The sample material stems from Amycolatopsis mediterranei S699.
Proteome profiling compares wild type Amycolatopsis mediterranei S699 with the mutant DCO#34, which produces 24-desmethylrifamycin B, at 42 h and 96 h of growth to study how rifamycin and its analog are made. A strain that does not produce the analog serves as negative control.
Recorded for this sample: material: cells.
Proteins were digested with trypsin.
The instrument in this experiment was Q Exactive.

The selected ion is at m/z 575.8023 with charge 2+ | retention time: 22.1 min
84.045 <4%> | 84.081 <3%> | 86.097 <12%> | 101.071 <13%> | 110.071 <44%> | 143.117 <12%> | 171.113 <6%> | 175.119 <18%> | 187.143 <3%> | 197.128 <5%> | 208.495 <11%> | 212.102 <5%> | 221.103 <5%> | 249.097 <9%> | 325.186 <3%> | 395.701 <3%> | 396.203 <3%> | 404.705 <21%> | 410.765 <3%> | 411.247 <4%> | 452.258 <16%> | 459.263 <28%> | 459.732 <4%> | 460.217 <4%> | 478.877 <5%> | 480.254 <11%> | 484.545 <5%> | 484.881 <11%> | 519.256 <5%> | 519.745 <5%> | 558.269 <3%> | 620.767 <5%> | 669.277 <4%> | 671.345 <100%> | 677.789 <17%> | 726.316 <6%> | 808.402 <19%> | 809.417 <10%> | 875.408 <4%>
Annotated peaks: 671.35: y7, 110.07: immonium H, 459.26: y5, 404.71: y8^2, 808.40: y8, 175.12: y1, 452.26: a4, 101.07: immonium Q, 86.10: immonium L/I, 143.12: VA-CO internal, 480.25: b4, 171.11: VA internal, 519.26: y10^2, 197.13: b2-H2O, 84.05: immonium Q-NH3, 459.73: y9-H2O^2, 460.22: y9-NH3^2, 325.19: b3-H2O, 395.70: y8-H2O^2, 187.14: a2
Hits:
  LTQHPDGGVAR 99%
Modifications: none; Theoretical neutral mass: 1149.5891 Da; Share of listed intensity explained: 73%; Bond coverage: 5 of 10; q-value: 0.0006; Protein: Probable allantoicase (alc, A0A9R0U794); Residues: 152-162; Protein's organism: Amycolatopsis mediterranei